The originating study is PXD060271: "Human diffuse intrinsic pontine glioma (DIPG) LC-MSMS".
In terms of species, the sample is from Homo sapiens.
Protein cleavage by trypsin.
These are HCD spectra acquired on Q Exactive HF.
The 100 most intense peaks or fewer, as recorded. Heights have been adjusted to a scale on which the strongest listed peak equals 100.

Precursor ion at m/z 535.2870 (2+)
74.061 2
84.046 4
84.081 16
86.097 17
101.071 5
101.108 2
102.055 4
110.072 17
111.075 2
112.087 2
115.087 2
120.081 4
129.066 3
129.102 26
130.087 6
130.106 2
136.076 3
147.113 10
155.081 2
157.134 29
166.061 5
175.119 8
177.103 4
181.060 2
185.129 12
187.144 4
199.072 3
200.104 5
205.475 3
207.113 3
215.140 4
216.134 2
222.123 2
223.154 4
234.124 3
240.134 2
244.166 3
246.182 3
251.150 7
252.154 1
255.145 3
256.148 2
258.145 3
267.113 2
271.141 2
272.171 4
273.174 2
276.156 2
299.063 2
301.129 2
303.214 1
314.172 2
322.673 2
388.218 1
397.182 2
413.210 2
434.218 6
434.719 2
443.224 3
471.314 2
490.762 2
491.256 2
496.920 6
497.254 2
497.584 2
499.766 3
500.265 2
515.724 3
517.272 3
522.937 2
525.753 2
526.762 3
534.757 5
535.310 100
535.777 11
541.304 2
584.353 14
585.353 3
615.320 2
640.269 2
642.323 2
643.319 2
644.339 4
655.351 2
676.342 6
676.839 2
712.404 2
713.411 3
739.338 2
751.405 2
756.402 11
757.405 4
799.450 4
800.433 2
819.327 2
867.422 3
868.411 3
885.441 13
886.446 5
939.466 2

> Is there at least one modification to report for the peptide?
Yes, this peptide carries carbamidomethylation on H7.

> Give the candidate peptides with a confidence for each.
- ALETNTH[+57.0215]VK | 90%

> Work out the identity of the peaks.
74.061 = imm(T) | 84.046 = imm(E-H2O) | 84.081 = imm(K-NH3) | 86.097 = imm(L/I) | 101.108 = imm(K) | 102.055 = imm(E) | 110.072 = imm(H) | 111.075 = imm(H) 13C | 129.102 = y1-H2O | 130.087 = y1-NH3 | 130.106 = y1-H2O 13C | 147.113 = y1 | 157.134 = a2 | 185.129 = b2 | 246.182 = y2 | 314.172 = b3 | 434.218 = y7-H2O++ | 434.719 = y7-H2O++ 13C | 443.224 = y7++ | 490.762 = y8-H2O++ | 491.256 = y8-NH3++ | 499.766 = y8++ | 500.265 = y8++ 13C | 541.304 = y4 | 655.351 = y5 | 756.402 = y6 | 757.405 = y6 13C | 867.422 = y7-H2O | 868.411 = y7-NH3 | 885.441 = y7 | 886.446 = y7 13C

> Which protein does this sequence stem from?
Tropomodulin-2 (TMOD2, Q9NZR1), residues 221 to 229 (other genes whose proteins hold it: 1).

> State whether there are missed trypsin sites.
None present.